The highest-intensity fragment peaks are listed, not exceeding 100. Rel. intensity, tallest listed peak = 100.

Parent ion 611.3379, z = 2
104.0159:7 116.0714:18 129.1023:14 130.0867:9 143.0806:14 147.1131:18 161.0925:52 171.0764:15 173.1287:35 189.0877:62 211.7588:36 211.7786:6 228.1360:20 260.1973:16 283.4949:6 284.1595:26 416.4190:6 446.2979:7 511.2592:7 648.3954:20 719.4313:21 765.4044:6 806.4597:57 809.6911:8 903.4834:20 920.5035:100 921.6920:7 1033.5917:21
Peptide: TSINSATTSVIK (very strong)
Formula: C51H92N14O20
Calculated monoisotopic mass: 1220.6612 Da
Cleavages seen: 8 of 11
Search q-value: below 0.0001
Species: Bacillus subtilis
Fragment ions:
129.1023 y1-H2O
130.0867 y1-NH3
147.1131 y1
161.0925 a2
171.0764 b2-H2O
189.0877 b2
228.1360 int. IN
260.1973 y2
284.1595 b3-H2O
446.2979 y4
648.3954 y6
719.4313 y7
806.4597 y8
903.4834 y9-NH3
920.5035 y9
1033.5917 y10

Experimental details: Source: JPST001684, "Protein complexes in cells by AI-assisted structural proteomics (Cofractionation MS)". Origin (species): Bacillus subtilis subsp. subtilis str. 168. Digestion was done with trypsin. Instrument for these spectra: Q Exactive.